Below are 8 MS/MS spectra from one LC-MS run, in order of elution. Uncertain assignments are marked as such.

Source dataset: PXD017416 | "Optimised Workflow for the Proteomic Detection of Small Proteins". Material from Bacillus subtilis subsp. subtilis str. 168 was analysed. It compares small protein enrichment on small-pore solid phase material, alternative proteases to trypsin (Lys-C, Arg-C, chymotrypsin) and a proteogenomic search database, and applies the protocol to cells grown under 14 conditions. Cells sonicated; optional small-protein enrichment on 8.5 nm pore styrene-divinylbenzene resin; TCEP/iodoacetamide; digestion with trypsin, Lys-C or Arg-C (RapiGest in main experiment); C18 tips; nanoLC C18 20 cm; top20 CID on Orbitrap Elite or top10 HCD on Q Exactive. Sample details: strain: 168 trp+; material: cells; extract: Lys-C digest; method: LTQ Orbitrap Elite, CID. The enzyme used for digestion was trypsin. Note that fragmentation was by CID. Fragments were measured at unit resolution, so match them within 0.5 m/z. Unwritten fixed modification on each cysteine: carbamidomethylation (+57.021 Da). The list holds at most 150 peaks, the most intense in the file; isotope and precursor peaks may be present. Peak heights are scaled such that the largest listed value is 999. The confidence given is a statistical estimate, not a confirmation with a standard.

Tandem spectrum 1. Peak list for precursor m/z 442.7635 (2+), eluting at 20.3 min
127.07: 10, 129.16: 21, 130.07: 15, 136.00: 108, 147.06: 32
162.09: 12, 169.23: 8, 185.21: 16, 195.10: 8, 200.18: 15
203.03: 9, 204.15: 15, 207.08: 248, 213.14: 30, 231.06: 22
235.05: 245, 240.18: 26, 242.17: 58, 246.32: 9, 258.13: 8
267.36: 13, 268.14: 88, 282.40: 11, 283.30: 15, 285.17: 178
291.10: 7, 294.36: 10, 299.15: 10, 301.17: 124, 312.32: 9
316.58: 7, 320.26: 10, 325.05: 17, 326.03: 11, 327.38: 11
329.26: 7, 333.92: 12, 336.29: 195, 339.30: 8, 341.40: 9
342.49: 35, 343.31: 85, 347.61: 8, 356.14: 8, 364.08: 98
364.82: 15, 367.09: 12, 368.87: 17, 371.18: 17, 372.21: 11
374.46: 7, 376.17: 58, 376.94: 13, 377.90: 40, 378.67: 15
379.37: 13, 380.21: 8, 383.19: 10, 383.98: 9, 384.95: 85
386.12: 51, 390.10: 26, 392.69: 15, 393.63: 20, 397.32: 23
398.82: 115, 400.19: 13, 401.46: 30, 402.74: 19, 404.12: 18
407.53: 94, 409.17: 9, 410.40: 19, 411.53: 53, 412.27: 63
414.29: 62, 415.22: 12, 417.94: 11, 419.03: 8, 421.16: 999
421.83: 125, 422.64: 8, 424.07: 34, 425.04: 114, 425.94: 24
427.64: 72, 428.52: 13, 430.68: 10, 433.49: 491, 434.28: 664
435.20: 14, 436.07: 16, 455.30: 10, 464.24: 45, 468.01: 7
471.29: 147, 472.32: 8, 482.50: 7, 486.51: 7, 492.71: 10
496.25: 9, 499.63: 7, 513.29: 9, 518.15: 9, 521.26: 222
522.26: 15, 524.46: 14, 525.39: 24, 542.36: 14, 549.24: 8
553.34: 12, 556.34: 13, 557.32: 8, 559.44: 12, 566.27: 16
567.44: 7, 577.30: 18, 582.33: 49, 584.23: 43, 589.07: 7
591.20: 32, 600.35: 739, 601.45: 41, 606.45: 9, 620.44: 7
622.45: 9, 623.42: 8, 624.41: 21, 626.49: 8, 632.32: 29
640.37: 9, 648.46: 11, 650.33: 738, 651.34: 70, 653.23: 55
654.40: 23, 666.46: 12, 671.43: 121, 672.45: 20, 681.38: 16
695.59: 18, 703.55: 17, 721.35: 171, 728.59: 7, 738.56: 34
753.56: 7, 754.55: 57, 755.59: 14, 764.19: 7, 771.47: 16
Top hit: LK(carb)EGAPVK [medium] / (carb)-LKEGAPVK [very low]
Too few site-determining ions to place the modification firmly.
Neutral mass: 883.512 Da
Identified fragments for the leading candidate: y1 (147.06); y3 (343.31); y6 (600.35); y6^2 (301.17); b2 (285.17); b7 (738.56); y1-18 (129.16); y6-18 (582.33); b2-17 (268.14); b7-17 (721.35); y5 or b4 (471.29); parent-18^2 (433.49); y6 13C (601.45)

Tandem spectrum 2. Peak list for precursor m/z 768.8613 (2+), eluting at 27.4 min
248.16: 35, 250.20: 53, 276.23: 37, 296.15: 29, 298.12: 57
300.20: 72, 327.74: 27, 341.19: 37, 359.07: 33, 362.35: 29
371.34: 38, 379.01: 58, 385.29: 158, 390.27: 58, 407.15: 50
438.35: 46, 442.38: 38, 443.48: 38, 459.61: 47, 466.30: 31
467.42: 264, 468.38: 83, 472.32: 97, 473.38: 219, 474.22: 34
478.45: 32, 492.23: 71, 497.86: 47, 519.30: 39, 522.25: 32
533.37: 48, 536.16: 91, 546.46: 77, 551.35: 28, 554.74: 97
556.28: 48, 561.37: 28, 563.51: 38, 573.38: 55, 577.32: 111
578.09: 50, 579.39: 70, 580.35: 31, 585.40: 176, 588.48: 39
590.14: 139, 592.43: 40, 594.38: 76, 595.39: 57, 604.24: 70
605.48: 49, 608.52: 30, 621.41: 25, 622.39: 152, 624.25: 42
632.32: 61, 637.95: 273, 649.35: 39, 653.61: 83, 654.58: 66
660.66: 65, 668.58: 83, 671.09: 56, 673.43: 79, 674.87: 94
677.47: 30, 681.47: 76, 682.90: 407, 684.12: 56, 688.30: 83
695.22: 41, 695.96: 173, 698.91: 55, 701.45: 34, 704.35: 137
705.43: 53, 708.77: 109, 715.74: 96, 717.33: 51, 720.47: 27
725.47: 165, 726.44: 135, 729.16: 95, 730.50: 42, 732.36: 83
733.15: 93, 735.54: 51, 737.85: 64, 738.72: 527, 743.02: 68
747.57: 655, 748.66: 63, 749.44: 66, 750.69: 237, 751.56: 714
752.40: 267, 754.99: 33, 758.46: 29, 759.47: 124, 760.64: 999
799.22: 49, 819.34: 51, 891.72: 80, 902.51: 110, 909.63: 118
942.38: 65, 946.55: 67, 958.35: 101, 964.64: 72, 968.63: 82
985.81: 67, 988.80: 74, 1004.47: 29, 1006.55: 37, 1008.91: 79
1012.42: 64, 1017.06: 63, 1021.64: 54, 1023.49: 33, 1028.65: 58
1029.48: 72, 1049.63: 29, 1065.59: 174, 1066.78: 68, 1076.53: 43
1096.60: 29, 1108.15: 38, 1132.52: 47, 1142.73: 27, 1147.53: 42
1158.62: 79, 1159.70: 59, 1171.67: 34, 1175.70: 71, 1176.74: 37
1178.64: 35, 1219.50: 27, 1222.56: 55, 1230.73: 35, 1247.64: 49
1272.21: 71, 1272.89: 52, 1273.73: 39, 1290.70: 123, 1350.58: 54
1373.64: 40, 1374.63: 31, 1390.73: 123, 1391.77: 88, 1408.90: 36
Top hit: (carb)-EGEITSERTENTK [medium]
Neutral mass: 1535.708 Da
Identified fragments: y2 (248.16); y3 (362.35); y5 (592.43); y9 (1065.59); y10 (1178.64); y10^2 (590.14); y12^2 (682.90); b3 (359.07); b4 (472.32); b5 (573.38); b12 (1390.73); b12^2 (695.96); y8-18 (946.55); y11-17 (1290.70); b3-18 (341.19); b9-17 (1029.48); b12-17 (1373.64); b8^2 or y4-18 (473.38); y9 13C (1066.78); b12-17 13C (1374.63); b12 13C (1391.77)

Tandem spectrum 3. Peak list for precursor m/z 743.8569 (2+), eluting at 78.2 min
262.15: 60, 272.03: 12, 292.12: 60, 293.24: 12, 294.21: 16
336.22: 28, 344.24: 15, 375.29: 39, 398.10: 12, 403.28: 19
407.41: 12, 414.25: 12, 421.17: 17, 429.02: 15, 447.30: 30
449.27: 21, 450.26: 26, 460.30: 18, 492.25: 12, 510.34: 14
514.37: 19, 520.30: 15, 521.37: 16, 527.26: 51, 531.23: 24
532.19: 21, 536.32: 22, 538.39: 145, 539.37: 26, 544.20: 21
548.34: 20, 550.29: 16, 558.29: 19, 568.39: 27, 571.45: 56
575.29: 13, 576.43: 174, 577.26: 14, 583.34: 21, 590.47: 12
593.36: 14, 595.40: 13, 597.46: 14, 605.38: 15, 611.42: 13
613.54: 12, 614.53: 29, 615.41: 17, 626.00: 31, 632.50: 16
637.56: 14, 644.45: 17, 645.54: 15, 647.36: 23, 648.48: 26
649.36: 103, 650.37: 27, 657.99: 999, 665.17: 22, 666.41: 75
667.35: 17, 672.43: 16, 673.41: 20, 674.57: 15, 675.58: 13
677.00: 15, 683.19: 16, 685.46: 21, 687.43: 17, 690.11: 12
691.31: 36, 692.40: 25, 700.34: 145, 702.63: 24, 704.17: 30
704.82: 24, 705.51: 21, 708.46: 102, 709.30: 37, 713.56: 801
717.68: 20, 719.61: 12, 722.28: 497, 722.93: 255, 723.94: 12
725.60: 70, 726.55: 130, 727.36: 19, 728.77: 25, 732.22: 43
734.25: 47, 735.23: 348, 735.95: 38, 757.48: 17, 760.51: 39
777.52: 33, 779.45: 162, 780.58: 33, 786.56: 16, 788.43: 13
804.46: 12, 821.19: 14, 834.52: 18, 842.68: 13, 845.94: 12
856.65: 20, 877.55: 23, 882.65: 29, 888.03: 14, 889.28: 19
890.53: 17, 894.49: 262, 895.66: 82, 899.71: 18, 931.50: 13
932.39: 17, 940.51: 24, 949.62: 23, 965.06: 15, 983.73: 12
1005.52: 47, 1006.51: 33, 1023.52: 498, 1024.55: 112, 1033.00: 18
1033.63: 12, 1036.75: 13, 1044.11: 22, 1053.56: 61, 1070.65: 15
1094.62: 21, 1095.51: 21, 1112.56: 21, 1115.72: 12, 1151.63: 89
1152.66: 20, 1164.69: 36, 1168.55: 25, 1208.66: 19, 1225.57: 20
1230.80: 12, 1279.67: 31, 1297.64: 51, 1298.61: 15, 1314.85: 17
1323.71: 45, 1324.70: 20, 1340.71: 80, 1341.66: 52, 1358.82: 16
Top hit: (carb)-EYKEDLQYLDK [fairly high]
Monoisotopic mass: 1485.6987 Da; Explained intensity: 48%; Neutral mass: 1485.699 Da
Identified fragments: y2 (262.15); y3 (375.29); y4 (538.39); y5 (666.41); y6 (779.45); y7 (894.49); y8 (1023.52); y9 (1151.63); y9^2 (576.43); y10^2 (657.99); b2 (336.22); b5 (708.46); b8 (1112.56); b9 (1225.57); b10 (1340.71); y5-17 (649.36); y7-17 (877.55); y8-18 (1005.52); y10-17 (1297.64); b3-17 (447.30); b5-17 (691.31); parent-18^2 (735.23); y4 13C (539.37); y5-17 13C (650.37); y5 13C (667.35); b5 13C (709.30); y6 13C (780.58); y7 13C (895.66); y8 13C (1024.55); y9 13C (1152.66); y10-17 13C (1298.61); b10 13C (1341.66)

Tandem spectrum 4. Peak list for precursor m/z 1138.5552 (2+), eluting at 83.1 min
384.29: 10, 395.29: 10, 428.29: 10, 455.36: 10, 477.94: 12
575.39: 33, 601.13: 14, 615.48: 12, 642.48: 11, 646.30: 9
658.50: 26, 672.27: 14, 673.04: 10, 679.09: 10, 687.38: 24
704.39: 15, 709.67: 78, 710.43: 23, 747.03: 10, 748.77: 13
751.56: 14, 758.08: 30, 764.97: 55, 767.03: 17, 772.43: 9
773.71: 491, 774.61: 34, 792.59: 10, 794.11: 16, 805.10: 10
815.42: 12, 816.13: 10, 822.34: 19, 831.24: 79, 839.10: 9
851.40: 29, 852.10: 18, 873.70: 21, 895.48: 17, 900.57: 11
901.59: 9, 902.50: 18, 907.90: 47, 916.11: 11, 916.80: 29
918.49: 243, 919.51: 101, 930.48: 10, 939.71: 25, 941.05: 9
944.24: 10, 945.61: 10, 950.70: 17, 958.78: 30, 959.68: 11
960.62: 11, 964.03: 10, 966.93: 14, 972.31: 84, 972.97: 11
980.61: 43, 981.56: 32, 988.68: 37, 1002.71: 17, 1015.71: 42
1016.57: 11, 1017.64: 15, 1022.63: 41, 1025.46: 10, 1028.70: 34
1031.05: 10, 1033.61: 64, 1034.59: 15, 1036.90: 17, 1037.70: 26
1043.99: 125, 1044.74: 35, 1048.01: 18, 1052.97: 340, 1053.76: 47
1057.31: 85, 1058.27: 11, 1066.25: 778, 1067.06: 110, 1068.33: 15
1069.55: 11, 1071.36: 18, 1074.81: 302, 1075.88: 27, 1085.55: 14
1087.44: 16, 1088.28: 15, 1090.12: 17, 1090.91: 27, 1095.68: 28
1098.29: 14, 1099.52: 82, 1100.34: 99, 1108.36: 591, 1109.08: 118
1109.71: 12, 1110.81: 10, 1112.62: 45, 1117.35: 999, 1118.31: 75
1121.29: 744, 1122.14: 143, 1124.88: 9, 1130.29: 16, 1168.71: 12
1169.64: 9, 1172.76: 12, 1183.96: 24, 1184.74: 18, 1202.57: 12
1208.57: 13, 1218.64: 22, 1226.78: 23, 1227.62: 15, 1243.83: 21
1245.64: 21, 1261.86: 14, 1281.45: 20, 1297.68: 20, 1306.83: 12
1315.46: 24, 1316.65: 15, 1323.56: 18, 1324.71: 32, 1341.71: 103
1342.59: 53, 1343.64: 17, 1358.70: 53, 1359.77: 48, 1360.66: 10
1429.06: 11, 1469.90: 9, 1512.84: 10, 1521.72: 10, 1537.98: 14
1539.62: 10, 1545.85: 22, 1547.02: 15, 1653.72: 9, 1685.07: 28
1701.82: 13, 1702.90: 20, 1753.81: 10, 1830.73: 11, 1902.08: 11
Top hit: (carb)-EAGVSEDTRVRDLTEEELGK [fairly high]
Monoisotopic mass: 2275.0928 Da; Explained intensity: 23%; Neutral mass: 2275.096 Da
Identified fragments: y5 (575.39); y8 (918.49); y9 (1033.61); y13 (1545.85); y13^2 (773.71); y14^2 (831.24); y19^2 (1052.97); b11 (1243.83); b12 (1358.70); y6-17 (687.38); b11-17 (1226.78); b12-17 (1341.71); y19-18^2 or y19-17^2 (1043.99); y8 13C (919.51); y9 13C (1034.59); b11-17 13C (1227.62); b12-17 13C (1342.59); b12 13C (1359.77); y13 13C (1547.02)

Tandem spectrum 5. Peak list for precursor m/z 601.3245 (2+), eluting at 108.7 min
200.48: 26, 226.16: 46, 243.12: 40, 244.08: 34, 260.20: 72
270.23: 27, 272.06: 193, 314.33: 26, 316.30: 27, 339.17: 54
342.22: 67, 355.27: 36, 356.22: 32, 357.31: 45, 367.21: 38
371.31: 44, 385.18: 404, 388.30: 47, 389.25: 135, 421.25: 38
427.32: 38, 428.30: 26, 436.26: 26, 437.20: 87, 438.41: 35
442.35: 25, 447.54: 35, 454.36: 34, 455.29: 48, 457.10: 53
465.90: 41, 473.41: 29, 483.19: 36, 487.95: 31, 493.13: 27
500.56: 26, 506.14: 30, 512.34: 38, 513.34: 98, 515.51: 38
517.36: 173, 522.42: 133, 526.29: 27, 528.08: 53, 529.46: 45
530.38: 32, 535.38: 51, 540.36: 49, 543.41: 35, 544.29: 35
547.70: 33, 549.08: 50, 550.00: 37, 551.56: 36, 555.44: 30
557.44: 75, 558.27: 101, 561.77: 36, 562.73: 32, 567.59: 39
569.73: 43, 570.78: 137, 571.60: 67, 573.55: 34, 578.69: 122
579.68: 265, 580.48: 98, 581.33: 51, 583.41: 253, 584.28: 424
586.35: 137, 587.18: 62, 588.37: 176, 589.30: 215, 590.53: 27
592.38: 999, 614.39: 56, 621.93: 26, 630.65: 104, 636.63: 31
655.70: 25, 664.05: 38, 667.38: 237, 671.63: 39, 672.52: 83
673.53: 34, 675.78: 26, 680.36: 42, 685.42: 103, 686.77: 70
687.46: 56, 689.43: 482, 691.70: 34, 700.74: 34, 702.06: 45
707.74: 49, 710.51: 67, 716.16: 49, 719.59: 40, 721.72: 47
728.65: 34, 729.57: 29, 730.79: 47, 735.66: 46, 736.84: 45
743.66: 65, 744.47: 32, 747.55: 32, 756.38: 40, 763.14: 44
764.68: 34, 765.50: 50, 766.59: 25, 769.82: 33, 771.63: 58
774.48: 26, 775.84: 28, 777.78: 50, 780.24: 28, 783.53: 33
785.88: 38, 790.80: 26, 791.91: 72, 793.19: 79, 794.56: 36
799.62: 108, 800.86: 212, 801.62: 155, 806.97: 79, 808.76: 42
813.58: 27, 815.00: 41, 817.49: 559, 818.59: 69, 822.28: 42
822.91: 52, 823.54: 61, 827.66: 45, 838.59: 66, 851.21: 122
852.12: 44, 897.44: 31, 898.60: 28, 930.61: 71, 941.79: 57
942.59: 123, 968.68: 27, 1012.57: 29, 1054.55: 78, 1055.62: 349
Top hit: (carb)-DLLQTAQELK [fairly high]
Monoisotopic mass: 1200.6350 Da; Explained intensity: 39%; Neutral mass: 1200.634 Da
Identified fragments: y2 (260.20); y3 (389.25); y4 (517.36); y5 (588.37); y6 (689.43); y7 (817.49); y8 (930.61); y9^2 (522.42); b2 (272.06); b3 (385.18); b4 (513.34); b5 (614.39); b6 (685.42); b8 (942.59); b9 (1055.62); y3-18 (371.31); b3-18 (367.21); b6-18 (667.38); a5 (586.35); parent-18^2 (592.38); y7 13C (818.59)

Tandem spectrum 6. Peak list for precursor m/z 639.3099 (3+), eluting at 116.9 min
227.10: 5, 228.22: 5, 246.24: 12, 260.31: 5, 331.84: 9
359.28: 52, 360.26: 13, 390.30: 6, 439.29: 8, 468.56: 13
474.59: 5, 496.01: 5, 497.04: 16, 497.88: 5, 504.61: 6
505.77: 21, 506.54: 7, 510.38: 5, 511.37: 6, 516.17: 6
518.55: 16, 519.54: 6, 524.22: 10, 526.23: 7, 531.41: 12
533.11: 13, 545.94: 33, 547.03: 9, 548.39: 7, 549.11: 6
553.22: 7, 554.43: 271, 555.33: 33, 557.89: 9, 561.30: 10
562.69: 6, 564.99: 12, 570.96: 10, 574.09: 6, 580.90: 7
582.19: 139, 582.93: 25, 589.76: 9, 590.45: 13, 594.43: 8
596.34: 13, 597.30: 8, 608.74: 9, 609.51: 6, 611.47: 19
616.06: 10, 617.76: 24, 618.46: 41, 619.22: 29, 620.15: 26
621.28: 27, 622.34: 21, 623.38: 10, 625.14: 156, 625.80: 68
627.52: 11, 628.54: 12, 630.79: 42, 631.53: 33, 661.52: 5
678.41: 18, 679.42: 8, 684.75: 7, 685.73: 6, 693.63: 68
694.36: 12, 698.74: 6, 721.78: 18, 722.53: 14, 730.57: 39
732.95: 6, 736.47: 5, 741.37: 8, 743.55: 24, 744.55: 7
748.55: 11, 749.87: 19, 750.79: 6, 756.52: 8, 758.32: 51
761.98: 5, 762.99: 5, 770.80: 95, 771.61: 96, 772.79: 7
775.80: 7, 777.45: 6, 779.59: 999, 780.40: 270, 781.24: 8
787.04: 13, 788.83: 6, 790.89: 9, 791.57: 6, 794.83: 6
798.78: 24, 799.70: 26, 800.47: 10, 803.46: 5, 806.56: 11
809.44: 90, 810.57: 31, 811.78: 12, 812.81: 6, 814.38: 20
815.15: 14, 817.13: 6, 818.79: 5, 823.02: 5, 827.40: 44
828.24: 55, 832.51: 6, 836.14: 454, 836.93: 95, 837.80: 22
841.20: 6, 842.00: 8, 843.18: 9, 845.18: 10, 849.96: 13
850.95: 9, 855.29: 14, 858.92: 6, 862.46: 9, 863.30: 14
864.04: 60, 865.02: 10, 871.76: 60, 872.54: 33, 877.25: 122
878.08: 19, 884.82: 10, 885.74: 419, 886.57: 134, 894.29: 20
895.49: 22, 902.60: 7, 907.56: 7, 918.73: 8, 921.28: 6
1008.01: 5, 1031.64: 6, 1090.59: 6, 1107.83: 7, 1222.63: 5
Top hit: (carb)-EMYRRVNDMFGDIVK [very low]
Neutral mass: 1914.908 Da
Identified fragments: y3 (359.28); y7 (809.44); y14^3 (582.19); b8^2 (554.43); b10^2 (693.63); b12^2 (779.59); b13^2 (836.14); b14^2 (885.74); b14-17^2 (877.25); b12-17^2 or b12-18^2 (770.80); y3 13C (360.26); y7 13C (810.57)

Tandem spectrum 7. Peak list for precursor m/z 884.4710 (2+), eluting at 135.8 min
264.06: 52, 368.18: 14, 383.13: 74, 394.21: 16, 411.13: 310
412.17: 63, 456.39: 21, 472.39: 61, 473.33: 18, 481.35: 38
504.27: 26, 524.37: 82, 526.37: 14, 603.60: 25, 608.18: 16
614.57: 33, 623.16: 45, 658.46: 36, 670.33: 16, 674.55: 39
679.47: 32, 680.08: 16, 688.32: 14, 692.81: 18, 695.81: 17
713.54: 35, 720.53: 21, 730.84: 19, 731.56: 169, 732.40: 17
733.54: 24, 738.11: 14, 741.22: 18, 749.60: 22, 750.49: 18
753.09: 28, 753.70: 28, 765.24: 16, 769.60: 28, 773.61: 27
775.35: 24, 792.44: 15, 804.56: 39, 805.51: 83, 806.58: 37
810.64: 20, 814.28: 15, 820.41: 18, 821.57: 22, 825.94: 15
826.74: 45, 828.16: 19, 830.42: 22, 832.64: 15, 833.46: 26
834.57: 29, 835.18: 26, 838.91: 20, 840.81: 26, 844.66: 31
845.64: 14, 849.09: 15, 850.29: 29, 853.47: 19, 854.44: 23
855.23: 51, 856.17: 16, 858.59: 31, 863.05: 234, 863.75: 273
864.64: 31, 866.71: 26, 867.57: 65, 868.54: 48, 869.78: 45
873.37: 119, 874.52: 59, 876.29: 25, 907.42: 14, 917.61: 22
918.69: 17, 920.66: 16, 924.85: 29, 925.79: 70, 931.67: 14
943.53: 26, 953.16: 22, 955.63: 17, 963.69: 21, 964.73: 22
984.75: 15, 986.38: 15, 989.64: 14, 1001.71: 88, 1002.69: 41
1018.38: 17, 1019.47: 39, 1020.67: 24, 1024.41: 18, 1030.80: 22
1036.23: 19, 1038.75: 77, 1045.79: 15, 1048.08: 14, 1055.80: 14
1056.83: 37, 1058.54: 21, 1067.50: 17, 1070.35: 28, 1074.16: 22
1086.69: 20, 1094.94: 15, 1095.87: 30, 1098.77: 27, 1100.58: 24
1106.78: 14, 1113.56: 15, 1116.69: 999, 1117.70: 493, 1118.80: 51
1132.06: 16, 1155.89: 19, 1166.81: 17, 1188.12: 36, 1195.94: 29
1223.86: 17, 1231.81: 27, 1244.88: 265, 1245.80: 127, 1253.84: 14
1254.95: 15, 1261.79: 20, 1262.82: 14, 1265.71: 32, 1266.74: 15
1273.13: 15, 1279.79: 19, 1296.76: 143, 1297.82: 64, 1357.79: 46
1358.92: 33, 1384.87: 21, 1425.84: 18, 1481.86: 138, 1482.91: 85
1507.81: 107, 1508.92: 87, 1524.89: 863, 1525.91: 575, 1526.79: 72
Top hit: (carb)-GYFIKPTIFADLDPK [fairly high]
Monoisotopic mass: 1766.9243 Da; Explained intensity: 56%; Neutral mass: 1766.927 Da
Identified fragments: y4 (472.39); y6 (658.46); y7 (805.51); y10 (1116.69); y11 (1244.88); y12 (1357.79); y12^2 (679.47); y14^2 (834.57); b3 (411.13); b4 (524.37); b6 (749.60); b8 (963.69); b11 (1296.76); b13 (1524.89); y9-18 (1001.71); y10-18 (1098.77); b6-18 (731.56); b7-17 (833.46); b13-17 (1507.81); b3 13C (412.17); y4 13C (473.33); y7 13C (806.58); y10 13C (1117.70); y11 13C (1245.80); b11 13C (1297.82); y12 13C (1358.92); b13-17 13C (1508.92); b13 13C (1525.91)

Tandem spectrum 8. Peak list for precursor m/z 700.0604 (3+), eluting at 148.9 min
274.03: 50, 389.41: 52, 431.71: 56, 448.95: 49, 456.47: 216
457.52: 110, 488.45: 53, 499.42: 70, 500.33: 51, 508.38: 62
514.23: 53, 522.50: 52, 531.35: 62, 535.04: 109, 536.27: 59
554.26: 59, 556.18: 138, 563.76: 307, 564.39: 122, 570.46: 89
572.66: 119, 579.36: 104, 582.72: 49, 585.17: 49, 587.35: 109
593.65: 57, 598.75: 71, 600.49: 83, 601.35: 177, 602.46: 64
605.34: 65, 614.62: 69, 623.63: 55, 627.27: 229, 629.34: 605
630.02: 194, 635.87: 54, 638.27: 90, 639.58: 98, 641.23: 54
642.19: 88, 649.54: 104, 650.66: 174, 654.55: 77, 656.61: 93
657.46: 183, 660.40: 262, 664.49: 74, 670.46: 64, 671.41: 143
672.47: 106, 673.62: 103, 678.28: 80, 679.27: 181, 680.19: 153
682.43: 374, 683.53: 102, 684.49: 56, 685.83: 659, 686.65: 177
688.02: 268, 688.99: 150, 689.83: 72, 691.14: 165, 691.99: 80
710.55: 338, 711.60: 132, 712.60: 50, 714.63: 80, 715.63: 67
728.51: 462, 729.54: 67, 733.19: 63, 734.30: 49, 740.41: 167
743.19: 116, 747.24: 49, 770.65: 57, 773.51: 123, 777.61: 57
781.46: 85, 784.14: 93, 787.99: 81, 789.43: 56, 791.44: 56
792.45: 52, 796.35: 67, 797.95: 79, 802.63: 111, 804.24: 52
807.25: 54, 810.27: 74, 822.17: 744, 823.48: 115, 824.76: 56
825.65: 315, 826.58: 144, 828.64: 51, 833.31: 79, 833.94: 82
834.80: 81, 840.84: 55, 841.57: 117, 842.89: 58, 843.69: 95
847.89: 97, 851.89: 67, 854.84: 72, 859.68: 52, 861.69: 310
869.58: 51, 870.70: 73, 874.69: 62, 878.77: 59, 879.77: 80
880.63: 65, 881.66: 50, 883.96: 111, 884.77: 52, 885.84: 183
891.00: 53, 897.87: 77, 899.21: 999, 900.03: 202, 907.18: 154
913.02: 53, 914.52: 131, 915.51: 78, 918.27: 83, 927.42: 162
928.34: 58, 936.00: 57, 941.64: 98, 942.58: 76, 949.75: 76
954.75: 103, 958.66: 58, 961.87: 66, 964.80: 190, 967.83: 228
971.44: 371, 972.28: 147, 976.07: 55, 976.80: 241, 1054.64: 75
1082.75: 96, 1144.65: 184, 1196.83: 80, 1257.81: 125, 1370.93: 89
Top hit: (carb)-MVRVANSITELIGNTPIVK [medium]
Neutral mass: 2097.159 Da
Identified fragments: y4 (456.47); y6 (671.41); y7 (728.51); y8 (841.57); y9 (954.75); y12^2 (649.54); b5 (600.49); b8 (914.52); b10 (1144.65); b11 (1257.81); b11^2 (629.34); b12 (1370.93); b12^2 (685.83); b15^2 (822.17); b17^2 (927.42); b18^2 (976.80); b10-18^2 (563.76); b16-18^2 (861.69); b13^2 or b6 (714.63); y7 13C (729.54); b8 13C (915.51)